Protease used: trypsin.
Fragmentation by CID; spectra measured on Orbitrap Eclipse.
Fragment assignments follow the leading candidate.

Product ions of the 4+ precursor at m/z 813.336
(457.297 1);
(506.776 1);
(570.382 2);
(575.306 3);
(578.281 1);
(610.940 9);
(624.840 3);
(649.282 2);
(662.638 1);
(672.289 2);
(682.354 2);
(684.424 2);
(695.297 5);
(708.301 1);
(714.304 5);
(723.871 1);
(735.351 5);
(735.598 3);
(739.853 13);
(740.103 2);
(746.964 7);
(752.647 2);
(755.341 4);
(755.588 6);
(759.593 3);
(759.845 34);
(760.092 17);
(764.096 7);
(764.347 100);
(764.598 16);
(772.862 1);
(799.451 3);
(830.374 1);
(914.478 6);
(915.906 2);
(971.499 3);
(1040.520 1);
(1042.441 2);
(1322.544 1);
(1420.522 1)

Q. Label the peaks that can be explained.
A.
764.347  y10-NH3(2+)
610.940  y13(3+)
914.478  b6
799.451  b5
971.499  b7
575.306  y7(2+)
624.840  y8(2+)
915.906  y13(2+)
682.354  y9(2+)
684.424  b4
649.282  y14(3+)
570.382  b3
506.776  y6(2+)
772.862  y10(2+)
1322.544  b10-H3PO4
723.871  y10-H3PO4(2+)
830.374  y11(2+)
1420.522  b10
457.297  b2
1040.520  b8-H3PO4

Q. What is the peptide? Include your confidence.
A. (tmt)-NILNDDGS(ph)S(ph)DGNDT(ph)DVHSMFDRK(tmt) - 98%

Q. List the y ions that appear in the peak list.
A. y6, y7, y8, y9, y10, y11, y13 and y14.

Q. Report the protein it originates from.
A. cAMP-dependent protein kinase regulatory subunit (PF3D7_1223100, Q7KQK0), residues 106 to 128.

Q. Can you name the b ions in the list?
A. b2, b3, b4, b5, b6, b7 and b10.

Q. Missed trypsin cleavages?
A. n = 1; after R22.